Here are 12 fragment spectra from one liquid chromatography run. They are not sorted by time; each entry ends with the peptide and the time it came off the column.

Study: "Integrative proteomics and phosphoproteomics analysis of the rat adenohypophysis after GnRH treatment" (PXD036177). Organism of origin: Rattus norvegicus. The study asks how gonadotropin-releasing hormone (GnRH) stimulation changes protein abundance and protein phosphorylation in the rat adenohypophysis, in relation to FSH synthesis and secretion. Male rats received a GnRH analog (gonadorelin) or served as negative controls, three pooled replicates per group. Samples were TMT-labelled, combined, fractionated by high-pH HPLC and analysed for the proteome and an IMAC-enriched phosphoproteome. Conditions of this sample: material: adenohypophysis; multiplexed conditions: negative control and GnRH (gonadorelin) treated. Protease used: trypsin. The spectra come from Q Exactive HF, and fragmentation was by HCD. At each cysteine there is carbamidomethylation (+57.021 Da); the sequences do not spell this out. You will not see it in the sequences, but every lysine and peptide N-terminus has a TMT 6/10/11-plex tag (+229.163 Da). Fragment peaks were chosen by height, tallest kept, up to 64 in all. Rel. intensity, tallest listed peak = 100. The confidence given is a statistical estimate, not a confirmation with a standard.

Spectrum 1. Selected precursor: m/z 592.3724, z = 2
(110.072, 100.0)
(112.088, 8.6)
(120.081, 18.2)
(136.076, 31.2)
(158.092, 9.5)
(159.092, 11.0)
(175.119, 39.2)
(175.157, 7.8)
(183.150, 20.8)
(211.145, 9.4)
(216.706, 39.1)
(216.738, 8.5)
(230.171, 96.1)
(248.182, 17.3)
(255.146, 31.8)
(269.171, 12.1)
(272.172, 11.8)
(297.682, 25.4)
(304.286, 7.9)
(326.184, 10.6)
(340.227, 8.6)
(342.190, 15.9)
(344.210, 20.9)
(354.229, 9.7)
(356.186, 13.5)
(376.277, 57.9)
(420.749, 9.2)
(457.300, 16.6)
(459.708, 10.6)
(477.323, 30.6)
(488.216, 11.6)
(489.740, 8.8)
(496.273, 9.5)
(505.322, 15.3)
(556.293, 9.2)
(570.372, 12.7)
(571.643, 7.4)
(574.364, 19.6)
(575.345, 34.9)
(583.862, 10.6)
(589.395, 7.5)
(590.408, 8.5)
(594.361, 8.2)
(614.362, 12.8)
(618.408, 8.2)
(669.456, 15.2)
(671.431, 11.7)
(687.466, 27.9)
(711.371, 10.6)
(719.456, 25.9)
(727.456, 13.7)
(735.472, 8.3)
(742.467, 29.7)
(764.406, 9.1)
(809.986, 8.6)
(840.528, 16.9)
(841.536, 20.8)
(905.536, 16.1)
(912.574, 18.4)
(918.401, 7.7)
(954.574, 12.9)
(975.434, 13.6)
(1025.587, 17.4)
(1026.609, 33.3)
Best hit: NLITAVAPR - 99%
Assignments: 112.088: imm R-NH3; 158.092: y1-NH3; 175.119: y1; 230.171: tag ion; 255.146: y2-NH3; 272.172: y2; 326.184: y3-NH3; 344.210: b1; 457.300: b2; 583.862: parent-NH3++; 614.362: y6; 671.431: b4; 742.467: b5; 840.528: y8; 841.536: b6; 912.574: b7
RT (min): 36.8

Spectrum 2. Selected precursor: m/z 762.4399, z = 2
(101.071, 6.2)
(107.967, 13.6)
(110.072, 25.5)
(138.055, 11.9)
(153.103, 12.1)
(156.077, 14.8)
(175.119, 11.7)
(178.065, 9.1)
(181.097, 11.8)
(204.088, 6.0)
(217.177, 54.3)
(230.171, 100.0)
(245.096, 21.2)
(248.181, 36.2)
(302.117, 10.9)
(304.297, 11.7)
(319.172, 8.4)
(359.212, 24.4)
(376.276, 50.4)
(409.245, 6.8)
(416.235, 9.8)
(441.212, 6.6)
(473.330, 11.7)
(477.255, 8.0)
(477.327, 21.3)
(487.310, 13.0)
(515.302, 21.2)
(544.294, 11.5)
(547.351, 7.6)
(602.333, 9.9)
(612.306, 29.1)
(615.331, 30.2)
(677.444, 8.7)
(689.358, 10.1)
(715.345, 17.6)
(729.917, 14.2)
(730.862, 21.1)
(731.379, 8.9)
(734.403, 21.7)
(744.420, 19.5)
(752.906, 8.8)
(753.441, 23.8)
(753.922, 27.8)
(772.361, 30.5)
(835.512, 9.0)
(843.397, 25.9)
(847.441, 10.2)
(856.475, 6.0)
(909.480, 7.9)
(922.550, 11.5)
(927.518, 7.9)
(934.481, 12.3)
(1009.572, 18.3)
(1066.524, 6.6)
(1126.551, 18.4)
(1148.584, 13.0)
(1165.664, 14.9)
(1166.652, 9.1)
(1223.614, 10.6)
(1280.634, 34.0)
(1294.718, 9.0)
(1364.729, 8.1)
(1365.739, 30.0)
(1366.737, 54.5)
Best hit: EGVSSSASITK - 99%
Assignments: 230.171: tag ion; 359.212: b1; 376.276: y1; 409.245: y6-H2O++; 416.235: b2; 477.327: y2; 487.310: a3; 515.302: b3; 602.333: b4; 677.444: y4; 689.358: b5; 753.441: parent-H2O++; 753.922: parent-NH3++; 835.512: y6; 847.441: b7; 922.550: y7; 934.481: b8; 1009.572: y8; 1148.584: b10; 1165.664: y10
RT (min): 24.2

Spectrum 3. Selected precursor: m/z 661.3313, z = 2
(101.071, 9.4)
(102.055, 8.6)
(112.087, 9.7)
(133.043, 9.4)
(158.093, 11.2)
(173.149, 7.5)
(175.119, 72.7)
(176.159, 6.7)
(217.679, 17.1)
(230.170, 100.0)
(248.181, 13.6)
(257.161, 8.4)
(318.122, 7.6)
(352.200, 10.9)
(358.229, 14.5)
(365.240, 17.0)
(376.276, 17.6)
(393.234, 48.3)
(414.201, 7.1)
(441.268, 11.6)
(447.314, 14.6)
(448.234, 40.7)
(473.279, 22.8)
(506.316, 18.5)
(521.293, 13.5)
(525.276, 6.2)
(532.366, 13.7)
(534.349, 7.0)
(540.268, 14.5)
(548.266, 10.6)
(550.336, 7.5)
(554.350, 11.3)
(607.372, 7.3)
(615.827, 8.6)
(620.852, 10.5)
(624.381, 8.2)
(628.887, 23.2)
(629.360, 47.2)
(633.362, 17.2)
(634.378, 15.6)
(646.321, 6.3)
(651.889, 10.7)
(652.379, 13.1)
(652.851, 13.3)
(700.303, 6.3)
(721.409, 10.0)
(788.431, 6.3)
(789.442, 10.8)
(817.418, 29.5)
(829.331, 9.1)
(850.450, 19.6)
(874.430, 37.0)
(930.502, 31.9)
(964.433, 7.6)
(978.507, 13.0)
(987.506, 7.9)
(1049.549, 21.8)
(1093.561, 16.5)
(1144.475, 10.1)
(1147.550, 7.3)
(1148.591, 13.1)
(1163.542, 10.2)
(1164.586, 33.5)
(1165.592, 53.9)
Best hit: QCQLDLCR - 99%
Assignments: 101.071: imm Q; 112.087: imm R-NH3; 133.043: imm C(cam); 158.093: y1-NH3; 175.119: y1; 230.170: tag ion; 318.122: y2-NH3; 358.229: b1; 448.234: y3; 646.321: b3; 874.430: b5; 964.433: y7; 987.506: b6; 1147.550: b7
Probably co-isolated: YIGASEQAVR, 2+, precursor 661.87. Ions: 506.316: b2; 634.378: b4; 721.409: b5; 817.418: y8; 850.450: b6; 930.502: y9; 978.507: b7; 1049.549: b8
RT (min): 23.8

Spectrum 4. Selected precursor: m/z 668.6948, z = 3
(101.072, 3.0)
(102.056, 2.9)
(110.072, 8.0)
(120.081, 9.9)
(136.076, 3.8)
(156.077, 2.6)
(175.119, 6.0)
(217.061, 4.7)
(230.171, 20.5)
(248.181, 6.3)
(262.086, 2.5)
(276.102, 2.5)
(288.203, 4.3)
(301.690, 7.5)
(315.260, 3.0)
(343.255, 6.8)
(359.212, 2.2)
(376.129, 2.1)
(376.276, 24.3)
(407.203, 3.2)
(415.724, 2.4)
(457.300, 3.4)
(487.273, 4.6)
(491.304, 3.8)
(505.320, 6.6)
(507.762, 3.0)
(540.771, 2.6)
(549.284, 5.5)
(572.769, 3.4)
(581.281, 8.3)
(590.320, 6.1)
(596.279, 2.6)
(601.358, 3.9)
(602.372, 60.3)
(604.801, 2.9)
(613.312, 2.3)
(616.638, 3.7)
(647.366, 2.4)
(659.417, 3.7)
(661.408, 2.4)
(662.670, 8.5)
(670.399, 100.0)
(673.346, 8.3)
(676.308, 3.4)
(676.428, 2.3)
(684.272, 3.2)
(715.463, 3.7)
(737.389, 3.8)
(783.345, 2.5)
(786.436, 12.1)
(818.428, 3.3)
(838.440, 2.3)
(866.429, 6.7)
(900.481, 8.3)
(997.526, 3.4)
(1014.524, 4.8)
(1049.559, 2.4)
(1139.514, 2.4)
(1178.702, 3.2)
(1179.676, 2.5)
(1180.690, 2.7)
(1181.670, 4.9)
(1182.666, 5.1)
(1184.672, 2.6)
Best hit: EQWLNNM[+15.9949]QIPEK - 99%
Assignments: 101.072: imm Q; 102.056: imm E; 230.171: tag ion; 301.690: y3++; 359.212: b1; 376.129: int NNM[+15.9949]; 376.276: y1; 487.273: b2; 505.320: y2; 602.372: y3; 673.346: b3; 715.463: y4; 786.436: b4; 900.481: b5; 1014.524: b6
RT (min): 39.5

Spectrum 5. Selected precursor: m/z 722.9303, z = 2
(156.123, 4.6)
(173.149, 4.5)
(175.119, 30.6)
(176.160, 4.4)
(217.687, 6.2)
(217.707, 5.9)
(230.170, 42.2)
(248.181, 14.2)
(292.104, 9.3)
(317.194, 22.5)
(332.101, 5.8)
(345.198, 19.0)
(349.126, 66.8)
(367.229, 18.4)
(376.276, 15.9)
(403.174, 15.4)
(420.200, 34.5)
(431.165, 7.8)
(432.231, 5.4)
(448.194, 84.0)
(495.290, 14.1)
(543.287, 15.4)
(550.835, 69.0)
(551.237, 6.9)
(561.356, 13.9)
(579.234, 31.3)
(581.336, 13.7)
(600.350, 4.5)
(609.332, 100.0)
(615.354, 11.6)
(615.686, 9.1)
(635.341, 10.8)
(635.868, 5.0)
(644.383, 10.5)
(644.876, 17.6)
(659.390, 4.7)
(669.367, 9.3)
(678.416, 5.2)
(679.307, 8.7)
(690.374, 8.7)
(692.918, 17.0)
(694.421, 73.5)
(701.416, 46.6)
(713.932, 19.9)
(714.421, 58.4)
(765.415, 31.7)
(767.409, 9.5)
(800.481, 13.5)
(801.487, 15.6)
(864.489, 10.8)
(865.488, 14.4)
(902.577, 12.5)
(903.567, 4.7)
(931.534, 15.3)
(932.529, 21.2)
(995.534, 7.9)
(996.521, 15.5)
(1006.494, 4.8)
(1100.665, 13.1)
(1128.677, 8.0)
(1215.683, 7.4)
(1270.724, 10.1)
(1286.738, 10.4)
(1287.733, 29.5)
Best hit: DSLKPEAAR - 99%
Assignments: 175.119: y1; 230.170: tag ion; 317.194: y3; 345.198: b1; 432.231: b2; 543.287: y5; 550.835: y8++; 600.350: b7++; 635.868: b8++; 713.932: parent-H2O++; 714.421: parent-NH3++; 902.577: b4; 1100.665: y8; 1128.677: b6; 1270.724: b8
RT (min): 18.2

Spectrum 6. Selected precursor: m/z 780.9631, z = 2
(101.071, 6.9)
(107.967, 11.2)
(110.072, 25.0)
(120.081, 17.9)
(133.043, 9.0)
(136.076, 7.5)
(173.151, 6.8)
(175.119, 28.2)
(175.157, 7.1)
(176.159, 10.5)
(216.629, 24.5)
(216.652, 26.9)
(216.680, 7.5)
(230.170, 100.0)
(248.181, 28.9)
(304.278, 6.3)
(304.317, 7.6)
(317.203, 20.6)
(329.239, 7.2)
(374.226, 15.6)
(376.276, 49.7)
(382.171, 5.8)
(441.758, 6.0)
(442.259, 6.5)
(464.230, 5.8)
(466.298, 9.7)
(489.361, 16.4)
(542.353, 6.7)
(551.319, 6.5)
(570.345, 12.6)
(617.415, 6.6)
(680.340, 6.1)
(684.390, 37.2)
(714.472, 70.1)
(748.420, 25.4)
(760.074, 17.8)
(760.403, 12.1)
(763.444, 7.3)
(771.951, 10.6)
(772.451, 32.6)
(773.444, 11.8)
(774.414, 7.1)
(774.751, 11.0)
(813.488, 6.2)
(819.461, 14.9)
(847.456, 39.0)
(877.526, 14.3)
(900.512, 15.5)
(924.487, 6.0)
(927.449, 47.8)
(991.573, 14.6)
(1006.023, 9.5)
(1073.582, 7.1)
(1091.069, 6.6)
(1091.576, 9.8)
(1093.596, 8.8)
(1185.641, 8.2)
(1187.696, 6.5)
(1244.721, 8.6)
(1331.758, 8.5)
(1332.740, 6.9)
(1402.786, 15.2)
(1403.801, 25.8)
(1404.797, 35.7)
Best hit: SGPVNYPQLK - 99%
Assignments: 101.071: imm Q; 136.076: imm Y; 230.170: tag ion; 317.203: b1; 374.226: b2; 376.276: y1; 489.361: y2; 542.353: a4; 570.345: b4; 617.415: y3; 684.390: b5; 714.472: y4; 771.951: parent-H2O++; 772.451: parent-NH3++; 819.461: a6; 847.456: b6; 877.526: y5; 991.573: y6; 1185.641: b9; 1187.696: y8; 1244.721: y9
RT (min): 34.8

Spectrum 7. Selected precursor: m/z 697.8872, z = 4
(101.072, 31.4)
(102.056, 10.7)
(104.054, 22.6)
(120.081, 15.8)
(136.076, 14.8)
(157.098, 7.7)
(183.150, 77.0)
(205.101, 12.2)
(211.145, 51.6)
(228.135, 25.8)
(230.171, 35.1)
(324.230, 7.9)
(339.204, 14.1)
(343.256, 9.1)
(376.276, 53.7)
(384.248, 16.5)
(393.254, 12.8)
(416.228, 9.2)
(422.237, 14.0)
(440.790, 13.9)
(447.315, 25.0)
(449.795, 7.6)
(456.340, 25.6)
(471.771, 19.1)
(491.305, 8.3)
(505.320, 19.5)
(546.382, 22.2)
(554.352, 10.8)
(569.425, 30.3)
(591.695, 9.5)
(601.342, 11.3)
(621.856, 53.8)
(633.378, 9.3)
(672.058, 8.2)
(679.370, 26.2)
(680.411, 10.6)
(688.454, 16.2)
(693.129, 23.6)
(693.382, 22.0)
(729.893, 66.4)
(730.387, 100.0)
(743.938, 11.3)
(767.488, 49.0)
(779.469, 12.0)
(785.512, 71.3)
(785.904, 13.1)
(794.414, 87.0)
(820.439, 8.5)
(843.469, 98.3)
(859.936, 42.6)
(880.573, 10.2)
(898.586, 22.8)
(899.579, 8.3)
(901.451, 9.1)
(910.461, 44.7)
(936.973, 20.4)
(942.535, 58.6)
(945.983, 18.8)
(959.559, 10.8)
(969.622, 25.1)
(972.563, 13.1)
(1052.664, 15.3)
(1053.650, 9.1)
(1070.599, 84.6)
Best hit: LLIESLATMETDNRPELQEK - 99%
Assignments: 101.072: imm Q; 102.056: imm E; 104.054: imm M; 230.171: tag ion; 343.256: b1; 376.276: y1; 456.340: b2; 505.320: y2; 569.425: b3; 621.856: y8++; 633.378: y3; 679.370: y9++; 693.382: parent-H2O++++; 729.893: y10++; 767.488: b5-H2O; 785.904: y11-NH3++; 794.414: y11++; 859.936: y12++; 880.573: b6-H2O; 898.586: b6; 901.451: y13-H2O++; 910.461: y13++; 936.973: y14-H2O++; 945.983: y14++; 969.622: b7; 972.563: y6; 1052.664: b8-H2O
RT (min): 49.2

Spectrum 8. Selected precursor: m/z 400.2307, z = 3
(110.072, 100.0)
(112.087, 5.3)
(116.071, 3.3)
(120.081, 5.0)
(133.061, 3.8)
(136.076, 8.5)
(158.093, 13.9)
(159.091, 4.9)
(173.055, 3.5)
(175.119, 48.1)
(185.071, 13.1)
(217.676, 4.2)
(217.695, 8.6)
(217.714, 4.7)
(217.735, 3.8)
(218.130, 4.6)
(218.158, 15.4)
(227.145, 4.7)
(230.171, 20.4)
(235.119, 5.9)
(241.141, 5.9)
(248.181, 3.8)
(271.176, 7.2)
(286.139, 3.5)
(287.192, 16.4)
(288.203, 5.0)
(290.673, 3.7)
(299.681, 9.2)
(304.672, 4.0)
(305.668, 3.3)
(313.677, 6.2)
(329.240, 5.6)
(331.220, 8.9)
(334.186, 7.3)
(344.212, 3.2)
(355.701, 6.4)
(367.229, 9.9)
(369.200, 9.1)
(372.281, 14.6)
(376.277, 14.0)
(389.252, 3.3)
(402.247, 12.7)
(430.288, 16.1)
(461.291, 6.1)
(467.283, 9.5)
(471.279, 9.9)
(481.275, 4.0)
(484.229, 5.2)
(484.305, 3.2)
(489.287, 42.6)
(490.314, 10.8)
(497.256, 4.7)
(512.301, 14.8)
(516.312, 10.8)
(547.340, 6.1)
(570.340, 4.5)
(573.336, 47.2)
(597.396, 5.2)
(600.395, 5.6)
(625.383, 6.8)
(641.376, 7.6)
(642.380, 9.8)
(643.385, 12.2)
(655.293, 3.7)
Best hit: TASHGDLIR - 99%
Assignments: 110.072: imm H; 112.087: imm R-NH3; 158.093: y1-NH3; 173.055: int GD; 175.119: y1; 230.171: tag ion; 271.176: y2-NH3; 286.139: int GDL; 288.203: y2; 304.672: b4-H2O++; 313.677: b4++; 331.220: b1; 355.701: y6++; 461.291: a3; 471.279: b3-H2O; 489.287: b3; 516.312: y4; 573.336: y5
RT (min): 13.7

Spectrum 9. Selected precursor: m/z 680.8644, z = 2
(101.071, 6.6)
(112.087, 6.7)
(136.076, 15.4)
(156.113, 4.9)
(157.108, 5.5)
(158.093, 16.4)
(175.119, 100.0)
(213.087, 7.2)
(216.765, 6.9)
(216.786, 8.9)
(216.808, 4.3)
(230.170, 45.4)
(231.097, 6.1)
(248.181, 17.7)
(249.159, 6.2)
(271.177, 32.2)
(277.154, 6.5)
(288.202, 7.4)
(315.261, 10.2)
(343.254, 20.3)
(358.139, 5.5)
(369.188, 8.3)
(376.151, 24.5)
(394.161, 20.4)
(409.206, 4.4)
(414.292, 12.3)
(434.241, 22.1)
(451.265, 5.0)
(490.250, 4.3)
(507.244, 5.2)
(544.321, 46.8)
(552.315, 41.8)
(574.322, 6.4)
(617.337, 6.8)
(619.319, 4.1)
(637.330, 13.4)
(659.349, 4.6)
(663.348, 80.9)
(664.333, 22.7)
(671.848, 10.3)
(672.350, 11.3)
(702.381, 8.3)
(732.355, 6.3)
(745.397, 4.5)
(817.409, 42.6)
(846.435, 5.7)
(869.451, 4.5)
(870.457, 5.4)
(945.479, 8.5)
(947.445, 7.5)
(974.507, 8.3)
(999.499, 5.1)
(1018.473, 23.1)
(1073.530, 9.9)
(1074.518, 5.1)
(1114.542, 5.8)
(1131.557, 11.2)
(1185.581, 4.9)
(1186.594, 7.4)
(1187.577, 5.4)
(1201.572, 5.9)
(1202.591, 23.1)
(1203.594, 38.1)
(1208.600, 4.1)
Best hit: LACQDQQLR - 99%
Assignments: 101.071: imm Q; 112.087: imm R-NH3; 157.108: y1-H2O; 158.093: y1-NH3; 175.119: y1; 230.170: tag ion; 271.177: y2-NH3; 288.202: y2; 315.261: a1; 343.254: b1; 414.292: b2; 544.321: y4; 574.322: b3; 659.349: y5; 672.350: parent-NH3++; 702.381: b4; 817.409: b5; 947.445: y7; 1018.473: y8; 1073.530: b7
RT (min): 19.8

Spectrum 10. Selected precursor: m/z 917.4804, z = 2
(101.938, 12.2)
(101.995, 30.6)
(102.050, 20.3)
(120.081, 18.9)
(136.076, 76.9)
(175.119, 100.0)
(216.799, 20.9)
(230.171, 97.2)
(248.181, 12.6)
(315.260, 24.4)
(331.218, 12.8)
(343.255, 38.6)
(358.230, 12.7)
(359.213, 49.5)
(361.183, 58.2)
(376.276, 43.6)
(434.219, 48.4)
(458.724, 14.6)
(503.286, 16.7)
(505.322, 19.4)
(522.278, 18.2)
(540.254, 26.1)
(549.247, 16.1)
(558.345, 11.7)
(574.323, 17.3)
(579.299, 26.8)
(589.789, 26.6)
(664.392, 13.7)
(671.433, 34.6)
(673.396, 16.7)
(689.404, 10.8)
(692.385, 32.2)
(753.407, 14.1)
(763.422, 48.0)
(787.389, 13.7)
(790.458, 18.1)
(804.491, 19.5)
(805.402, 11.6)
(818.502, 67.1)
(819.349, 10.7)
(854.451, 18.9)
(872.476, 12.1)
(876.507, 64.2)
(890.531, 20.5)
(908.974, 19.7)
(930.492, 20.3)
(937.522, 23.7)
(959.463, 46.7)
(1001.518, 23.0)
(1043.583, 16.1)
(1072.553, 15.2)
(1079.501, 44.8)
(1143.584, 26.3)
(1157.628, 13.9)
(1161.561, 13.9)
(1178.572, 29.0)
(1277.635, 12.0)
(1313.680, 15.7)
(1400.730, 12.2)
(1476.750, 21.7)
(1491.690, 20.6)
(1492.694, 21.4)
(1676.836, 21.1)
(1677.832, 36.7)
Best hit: ICAVQEIIEDCVR - 99%
Assignments: 175.119: y1; 230.171: tag ion; 315.260: a1; 343.255: b1; 434.219: y3; 503.286: b2; 549.247: y4; 574.323: b3; 673.396: b4; 930.492: b6; 1043.583: b7; 1161.561: y9; 1400.730: b10; 1491.690: y12; 1492.694: y12 13C
RT (min): 49.2

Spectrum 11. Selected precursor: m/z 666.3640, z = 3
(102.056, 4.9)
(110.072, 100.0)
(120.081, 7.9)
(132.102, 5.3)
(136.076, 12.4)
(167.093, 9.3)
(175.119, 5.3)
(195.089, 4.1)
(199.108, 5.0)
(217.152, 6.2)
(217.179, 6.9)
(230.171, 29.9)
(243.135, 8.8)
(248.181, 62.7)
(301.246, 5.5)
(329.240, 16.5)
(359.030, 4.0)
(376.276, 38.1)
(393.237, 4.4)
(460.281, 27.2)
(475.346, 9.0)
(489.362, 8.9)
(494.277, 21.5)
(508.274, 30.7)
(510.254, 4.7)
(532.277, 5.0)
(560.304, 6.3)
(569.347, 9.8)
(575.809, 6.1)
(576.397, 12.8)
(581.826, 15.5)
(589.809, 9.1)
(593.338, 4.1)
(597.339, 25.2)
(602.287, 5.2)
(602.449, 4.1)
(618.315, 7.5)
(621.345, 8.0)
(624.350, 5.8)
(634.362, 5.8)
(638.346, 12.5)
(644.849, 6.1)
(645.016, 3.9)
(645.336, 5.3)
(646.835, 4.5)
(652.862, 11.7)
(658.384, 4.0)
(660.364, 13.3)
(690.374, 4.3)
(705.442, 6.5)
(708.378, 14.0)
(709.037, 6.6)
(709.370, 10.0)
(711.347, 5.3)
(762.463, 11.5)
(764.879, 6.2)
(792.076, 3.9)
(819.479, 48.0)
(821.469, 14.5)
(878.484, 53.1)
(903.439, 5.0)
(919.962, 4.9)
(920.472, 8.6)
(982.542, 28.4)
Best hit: VYESIGHYGGETVK - 99%
Assignments: 102.056: imm E; 110.072: imm H; 136.076: imm Y; 167.093: int GH-CO; 195.089: int GH; 230.171: tag ion; 301.246: a1; 329.240: b1; 376.276: y1; 475.346: y2; 508.274: b7++; 560.304: y8++; 576.397: y3; 589.809: b8++; 618.315: b9++; 621.345: b3; 646.835: b10++; 660.364: parent-H2O+++; 690.374: b4-H2O; 705.442: y4; 708.378: b4; 711.347: b11++; 762.463: y5; 819.479: y6; 821.469: b5; 878.484: b6; 982.542: y7
RT (min): 33.1

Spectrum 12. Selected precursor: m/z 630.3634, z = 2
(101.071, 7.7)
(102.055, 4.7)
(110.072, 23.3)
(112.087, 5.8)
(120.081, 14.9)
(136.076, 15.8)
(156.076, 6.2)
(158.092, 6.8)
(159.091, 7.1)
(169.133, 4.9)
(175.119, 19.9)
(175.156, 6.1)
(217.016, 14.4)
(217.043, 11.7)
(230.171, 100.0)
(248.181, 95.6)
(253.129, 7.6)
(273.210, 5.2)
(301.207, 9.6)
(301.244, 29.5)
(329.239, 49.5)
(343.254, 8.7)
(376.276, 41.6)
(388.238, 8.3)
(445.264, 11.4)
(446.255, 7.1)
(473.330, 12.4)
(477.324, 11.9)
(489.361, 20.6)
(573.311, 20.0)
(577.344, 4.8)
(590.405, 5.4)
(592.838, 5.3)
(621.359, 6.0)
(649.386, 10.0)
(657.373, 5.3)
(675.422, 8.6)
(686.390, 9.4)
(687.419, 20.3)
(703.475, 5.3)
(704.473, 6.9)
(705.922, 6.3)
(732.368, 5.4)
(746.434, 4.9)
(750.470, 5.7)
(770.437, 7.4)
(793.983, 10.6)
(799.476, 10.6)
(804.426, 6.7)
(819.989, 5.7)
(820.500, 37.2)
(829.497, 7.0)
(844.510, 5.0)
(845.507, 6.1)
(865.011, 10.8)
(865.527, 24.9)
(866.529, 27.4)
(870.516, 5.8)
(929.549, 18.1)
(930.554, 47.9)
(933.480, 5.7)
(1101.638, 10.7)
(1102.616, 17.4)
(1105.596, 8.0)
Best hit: VEDLLAQSR - 99%
Assignments: 101.071: imm Q; 102.055: imm E; 112.087: imm R-NH3; 158.092: y1-NH3; 175.119: y1; 230.171: tag ion; 301.244: a1; 329.239: b1; 573.311: b3; 621.359: parent-H2O++; 686.390: b4; 687.419: y6; 799.476: b5; 870.516: b6
RT (min): 38.5